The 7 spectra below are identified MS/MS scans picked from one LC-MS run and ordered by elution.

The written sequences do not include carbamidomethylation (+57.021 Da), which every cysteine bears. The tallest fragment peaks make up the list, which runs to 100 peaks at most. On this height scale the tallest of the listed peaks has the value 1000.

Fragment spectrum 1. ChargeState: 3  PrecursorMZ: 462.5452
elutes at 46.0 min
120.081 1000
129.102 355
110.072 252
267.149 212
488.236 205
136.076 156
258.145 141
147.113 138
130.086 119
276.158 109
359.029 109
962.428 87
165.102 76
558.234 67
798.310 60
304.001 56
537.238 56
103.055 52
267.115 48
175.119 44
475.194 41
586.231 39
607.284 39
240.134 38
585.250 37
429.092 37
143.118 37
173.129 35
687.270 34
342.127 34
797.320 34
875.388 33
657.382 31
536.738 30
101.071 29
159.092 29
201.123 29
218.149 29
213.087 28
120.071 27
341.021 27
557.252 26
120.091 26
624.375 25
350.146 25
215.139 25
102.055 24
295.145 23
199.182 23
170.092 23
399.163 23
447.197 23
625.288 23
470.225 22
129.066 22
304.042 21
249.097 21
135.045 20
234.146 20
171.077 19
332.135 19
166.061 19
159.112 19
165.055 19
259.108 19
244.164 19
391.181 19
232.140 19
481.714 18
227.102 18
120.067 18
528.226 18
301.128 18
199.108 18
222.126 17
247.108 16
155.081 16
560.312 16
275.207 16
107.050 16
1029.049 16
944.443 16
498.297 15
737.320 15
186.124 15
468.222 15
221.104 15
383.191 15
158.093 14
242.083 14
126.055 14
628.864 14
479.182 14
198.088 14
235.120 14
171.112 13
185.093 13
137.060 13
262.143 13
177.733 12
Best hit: FFQSSYHPDEK isolated at M+1
Confidence: 99%
Not ruled out: none
Order not shown by the fragments: S5-Y6
Explained peaks:
y1: 147.11
y2: 276.16
y3: 391.18
y4: 488.24
y5: 625.29
y7: 875.39
y8: 962.43
y8++: 481.71
b2: 295.15
y1-H2O: 129.10
y1-NH3: 130.09
y2-H2O: 258.15
y4-H2O: 470.23
y5-H2O: 607.28
y9-H2O++: 536.74
y9-NH3++: 537.24
a2: 267.15
internal-PD-CO: 185.09
internal-PD: 213.09
internal-HP: 235.12
internal-YH: 301.13
internal-HPD: 350.15
internal-SSYH: 475.19
imm(Q): 101.07
imm(E): 102.06
imm(H): 110.07
imm(F): 120.08
imm(Y): 136.08

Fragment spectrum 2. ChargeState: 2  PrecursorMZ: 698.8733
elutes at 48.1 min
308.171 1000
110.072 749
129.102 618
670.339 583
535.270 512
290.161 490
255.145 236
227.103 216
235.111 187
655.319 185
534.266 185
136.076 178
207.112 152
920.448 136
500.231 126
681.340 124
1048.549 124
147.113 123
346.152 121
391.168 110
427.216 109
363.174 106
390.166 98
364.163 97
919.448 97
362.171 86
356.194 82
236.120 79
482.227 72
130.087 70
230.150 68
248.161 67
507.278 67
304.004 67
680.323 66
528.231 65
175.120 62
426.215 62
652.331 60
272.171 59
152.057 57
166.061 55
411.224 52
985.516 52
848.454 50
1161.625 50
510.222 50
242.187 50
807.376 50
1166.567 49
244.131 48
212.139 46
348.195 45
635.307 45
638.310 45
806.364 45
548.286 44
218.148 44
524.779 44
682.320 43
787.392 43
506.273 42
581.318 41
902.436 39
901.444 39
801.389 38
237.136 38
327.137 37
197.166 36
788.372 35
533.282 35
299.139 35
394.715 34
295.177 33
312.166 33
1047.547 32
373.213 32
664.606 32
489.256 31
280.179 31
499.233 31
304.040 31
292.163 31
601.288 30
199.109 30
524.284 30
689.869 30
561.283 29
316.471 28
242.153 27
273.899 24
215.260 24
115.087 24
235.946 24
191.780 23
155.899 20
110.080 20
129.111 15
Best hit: YAIKIEEHYTK isolated at M+2
Confidence: 95%
Not ruled out: none
Protein: Phosphoenolpyruvate synthase (ppsA, A0AAI8QG50)
Residues: 300-310
Order not shown by the fragments: Y1-A2
Explained peaks:
y1: 147.11
y2: 248.16
y3: 411.22
y4: 548.29
y6: 806.36
y7: 919.45
y8: 1047.55
y8++: 524.28
b2: 235.11
b3: 348.20
y1-H2O: 129.10
y1-NH3: 130.09
y2-H2O: 230.15
y6-H2O: 788.37
y7-H2O: 901.44
y7-NH3: 902.44
a2: 207.11
imm(H): 110.07
imm(Y): 136.08
y7 13C: 920.45
y8 13C: 1048.55

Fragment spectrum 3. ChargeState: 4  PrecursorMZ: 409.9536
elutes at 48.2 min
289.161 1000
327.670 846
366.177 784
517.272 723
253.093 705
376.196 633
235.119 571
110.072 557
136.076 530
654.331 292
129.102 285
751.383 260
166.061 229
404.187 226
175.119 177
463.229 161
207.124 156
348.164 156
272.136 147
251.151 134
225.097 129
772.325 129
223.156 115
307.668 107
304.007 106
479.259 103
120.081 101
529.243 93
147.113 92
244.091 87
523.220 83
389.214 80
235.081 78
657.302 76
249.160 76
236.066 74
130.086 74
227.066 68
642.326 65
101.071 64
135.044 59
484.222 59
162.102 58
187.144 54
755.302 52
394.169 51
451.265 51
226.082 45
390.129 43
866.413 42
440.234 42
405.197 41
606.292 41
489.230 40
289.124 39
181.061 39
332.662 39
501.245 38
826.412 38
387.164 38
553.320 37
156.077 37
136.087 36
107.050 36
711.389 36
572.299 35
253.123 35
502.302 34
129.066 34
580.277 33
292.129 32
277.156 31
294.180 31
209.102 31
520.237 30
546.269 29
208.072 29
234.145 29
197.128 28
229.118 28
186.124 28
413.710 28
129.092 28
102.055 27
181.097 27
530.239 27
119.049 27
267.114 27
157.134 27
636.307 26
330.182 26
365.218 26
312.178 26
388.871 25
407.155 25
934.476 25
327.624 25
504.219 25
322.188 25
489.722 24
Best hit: IDHLYQDPHIDNR isolated at M+1
Confidence: 99%
Not ruled out: none
Protein: GDP-mannose 4,6-dehydratase (gmd, A0AAI8MMV8)
Residues: 43-55
Order not shown by the fragments: I1-D2
Explained peaks:
y1: 175.12
y2: 289.16
y3: 404.19
y4: 517.27
y5: 654.33
y5++: 327.67
y6: 751.38
y6++: 376.20
y7: 866.41
b2: 229.12
b3: 366.18
b4: 479.26
b5: 642.33
y2-NH3: 272.14
y3-NH3: 387.16
y8-NH3++: 489.23
b3-H2O: 348.16
a4: 451.27
p-H2O++++: 405.20
internal-PH-CO: 207.12
internal-HL-CO: 223.16
internal-DH-CO: 225.10
internal-PH: 235.12
internal-QD: 244.09
internal-LY-CO: 249.16
internal-HL: 251.15
internal-DH: 253.09
internal-LY: 277.16
internal-YQ: 292.13
internal-YQD: 407.16
internal-DPHI: 463.23
internal-LYQD: 520.24
internal-DHLY: 529.24
imm(Q): 101.07
imm(H): 110.07
imm(Y): 136.08

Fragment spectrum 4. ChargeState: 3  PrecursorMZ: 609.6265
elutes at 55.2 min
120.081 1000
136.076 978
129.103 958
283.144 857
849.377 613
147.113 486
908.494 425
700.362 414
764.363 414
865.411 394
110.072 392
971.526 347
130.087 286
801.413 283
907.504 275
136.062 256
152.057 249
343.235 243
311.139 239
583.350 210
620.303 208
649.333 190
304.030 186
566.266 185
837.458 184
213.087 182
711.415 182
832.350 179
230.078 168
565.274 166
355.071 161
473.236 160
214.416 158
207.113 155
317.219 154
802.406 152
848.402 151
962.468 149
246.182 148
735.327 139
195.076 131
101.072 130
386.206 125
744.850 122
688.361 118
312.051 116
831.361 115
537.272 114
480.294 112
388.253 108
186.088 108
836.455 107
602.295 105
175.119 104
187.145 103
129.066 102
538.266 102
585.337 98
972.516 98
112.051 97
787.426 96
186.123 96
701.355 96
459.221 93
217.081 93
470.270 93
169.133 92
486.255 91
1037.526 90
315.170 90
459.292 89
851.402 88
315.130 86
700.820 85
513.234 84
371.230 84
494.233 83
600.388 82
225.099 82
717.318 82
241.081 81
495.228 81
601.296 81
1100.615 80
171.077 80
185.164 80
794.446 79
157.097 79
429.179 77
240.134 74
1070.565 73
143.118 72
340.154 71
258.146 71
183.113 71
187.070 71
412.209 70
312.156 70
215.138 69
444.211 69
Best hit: KGEASFN[+0.9840]NLTDM[+15.9949]NAAVK
Confidence: 85%
Not ruled out: KGEASFNN[+0.9840]LTDM[+15.9949]NAAVK (confidence 10%)
Protein: Bifunctional purine biosynthesis protein PurH (purH, A0AAI8QHP0)
Residues: 235-251
Order not shown by the fragments: K1-G2, M12-N13
Explained peaks for the first candidate:
y1: 147.11
y2: 246.18
y3: 317.22
y4: 388.25
y6: 649.33
y7: 764.36
y8: 865.41
b2: 186.12
b3: 315.17
b4: 386.21
b5: 473.24
b6: 620.30
b7: 735.33
b8: 849.38
b9: 962.47
y1-H2O: 129.10
y1-NH3: 130.09
y4-NH3: 371.23
y6-CH4SO: 585.34
y7-CH4SO: 700.36
y8-CH4SO: 801.41
y10-NH3++: 538.27
b6-H2O: 602.30
b7-H2O: 717.32
b8-H2O: 831.36
b8-NH3: 832.35
internal-N[+0.9840]NLT: 444.21
imm(F): 120.08

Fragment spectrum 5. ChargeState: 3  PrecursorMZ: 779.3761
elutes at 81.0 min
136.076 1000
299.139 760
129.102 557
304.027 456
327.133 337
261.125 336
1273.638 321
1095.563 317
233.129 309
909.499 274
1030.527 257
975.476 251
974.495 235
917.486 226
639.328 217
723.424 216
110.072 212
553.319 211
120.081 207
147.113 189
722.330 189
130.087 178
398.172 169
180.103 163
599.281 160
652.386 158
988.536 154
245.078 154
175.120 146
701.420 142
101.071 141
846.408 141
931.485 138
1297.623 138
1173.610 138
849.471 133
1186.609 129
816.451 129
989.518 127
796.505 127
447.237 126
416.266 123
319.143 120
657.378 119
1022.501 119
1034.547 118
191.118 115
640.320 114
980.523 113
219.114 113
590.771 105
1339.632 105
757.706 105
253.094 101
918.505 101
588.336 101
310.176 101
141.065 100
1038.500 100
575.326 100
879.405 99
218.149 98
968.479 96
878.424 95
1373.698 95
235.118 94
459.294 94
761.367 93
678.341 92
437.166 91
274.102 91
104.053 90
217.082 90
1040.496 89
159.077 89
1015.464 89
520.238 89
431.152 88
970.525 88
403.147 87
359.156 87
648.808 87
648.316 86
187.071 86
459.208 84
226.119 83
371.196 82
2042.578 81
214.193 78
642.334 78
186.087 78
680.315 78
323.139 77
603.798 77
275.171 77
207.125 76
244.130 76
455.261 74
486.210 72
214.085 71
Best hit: YYAYSADEVSGVGTNTPIHYK isolated at M+1
Confidence: 90%
Not ruled out: none
Protein: ABC transporter substrate binding protein (HCBAA847_2357, A0AAI8ML67)
Residues: 41-61
Order not shown by the fragments: Y4-V9, G11-V12, G13-T16, P17-I18
Explained peaks:
y1: 147.11
y2: 310.18
y3: 447.24
y5: 657.38
y9: 1030.53
y11: 1186.61
y12: 1273.64
b2: 327.13
b3: 398.17
y1-H2O: 129.10
y1-NH3: 130.09
y6-NH3++: 371.20
y13-NH3++: 678.34
y17-NH3++: 879.41
a2: 299.14
internal-VSG-H2O: 226.12
internal-VSG: 244.13
internal-SAD: 274.10
internal-SADE: 403.15
internal-YSAD: 437.17
imm(H): 110.07
imm(Y): 136.08

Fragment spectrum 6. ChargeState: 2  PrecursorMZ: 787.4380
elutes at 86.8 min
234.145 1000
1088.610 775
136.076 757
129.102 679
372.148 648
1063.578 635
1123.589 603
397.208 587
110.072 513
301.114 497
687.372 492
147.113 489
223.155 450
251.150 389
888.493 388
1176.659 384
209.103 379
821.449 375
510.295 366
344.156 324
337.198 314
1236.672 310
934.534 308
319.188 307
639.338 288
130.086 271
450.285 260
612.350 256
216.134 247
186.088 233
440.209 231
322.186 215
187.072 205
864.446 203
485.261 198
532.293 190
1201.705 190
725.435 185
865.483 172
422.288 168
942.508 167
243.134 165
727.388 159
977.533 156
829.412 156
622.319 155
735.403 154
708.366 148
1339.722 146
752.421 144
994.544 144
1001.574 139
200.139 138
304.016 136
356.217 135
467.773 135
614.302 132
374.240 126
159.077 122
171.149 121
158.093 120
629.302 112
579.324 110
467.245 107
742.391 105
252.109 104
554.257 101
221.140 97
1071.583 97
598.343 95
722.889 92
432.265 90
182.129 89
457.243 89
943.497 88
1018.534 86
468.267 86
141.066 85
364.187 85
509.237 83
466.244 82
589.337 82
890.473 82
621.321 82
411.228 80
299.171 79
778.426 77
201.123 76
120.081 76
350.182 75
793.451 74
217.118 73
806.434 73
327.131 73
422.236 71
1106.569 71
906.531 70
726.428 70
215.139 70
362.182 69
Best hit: KAHIEELIELYSK isolated at M+1
Confidence: 99%
Not ruled out: none
Protein: Uncharacterized protein (HCBAA847_1700, A0AAI8MNF0)
Residues: 39-51
Order not shown by the fragments: none
Explained peaks:
y1: 147.11
y2: 234.15
y3: 397.21
y4: 510.30
y5: 639.34
y6: 752.42
y8: 994.54
y9: 1123.59
y10: 1236.67
y11++: 687.37
y12++: 722.89
b2: 200.14
b3: 337.20
b4: 450.29
b5: 579.32
b6: 708.37
b7: 821.45
b7++: 411.23
b8: 934.53
b8++: 467.77
b9: 1063.58
b9++: 532.29
b10: 1176.66
b11: 1339.72
y1-H2O: 129.10
y1-NH3: 130.09
y2-H2O: 216.13
y2-NH3: 217.12
y5-H2O: 621.32
y9-NH3: 1106.57
b2-H2O: 182.13
b3-H2O: 319.19
a4: 422.29
p-NH3++: 778.43
internal-AH: 209.10
internal-IE-CO: 215.14
internal-HI-CO: 223.16
internal-IE: 243.13
internal-HI: 251.15
internal-AHI: 322.19
internal-ELI: 356.22
internal-LYS: 364.19
internal-IEEL: 485.26
internal-HIEE: 509.24
imm(H): 110.07
imm(Y): 136.08
y5-H2O 13C: 622.32

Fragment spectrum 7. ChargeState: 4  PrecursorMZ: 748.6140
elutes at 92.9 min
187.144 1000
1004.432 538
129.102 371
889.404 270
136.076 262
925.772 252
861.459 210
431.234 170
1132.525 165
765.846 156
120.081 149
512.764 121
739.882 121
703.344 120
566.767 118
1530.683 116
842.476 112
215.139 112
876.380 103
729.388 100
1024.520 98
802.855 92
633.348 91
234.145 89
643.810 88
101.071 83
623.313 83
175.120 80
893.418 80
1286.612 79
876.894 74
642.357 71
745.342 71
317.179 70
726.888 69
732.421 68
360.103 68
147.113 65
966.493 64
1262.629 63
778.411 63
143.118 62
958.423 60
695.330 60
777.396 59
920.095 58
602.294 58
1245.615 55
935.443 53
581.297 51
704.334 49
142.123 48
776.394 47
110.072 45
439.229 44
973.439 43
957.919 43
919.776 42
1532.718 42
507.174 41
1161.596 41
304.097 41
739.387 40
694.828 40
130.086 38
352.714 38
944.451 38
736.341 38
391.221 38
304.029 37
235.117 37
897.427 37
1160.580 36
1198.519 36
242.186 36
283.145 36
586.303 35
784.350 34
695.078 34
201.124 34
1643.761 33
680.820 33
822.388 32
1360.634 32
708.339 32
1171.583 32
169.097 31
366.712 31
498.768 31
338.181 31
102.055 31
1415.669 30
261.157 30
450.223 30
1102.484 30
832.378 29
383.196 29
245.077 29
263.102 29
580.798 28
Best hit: TIPHRLEVEYFDEDLKDGETYTYR isolated at M+2
Confidence: 99%
Not ruled out: none
Protein: Fibronectin type III domain protein (HCBAA847_1907, A0AAI8MNT0)
Residues: 182-205
Order not shown by the fragments: T1-I2, H4-E9
Explained peaks:
y1: 175.12
y2: 338.18
y3: 439.23
y4: 602.29
y5: 703.34
y6: 832.38
y7: 889.40
y8: 1004.43
y9: 1132.53
y9++: 566.77
y10: 1245.62
y10++: 623.31
y11: 1360.63
y11++: 680.82
y12++: 745.34
y13++: 802.86
y14++: 876.38
y15++: 957.92
y21+++: 893.42
y22+++: 925.77
b2: 215.14
y12-H2O++: 736.34
b4-H2O: 431.23
a2: 187.14
internal-PH: 235.12
internal-LK: 242.19
internal-DE: 245.08
internal-FD: 263.10
internal-DED: 360.10
internal-PHR: 391.22
internal-FDED: 507.17
internal-PHRLE: 633.35
imm(E): 102.06
imm(H): 110.07
imm(F): 120.08
imm(Y): 136.08
y15++ 13C: 958.42

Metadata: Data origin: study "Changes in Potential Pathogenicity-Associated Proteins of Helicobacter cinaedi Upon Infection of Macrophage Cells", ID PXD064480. Sampled organism(s): Helicobacter cinaedi CCUG 18818 = ATCC BAA-847. The sample: strain: ATCC BAA-847. Protease used: trypsin. Spectra were acquired on Q Exactive HF.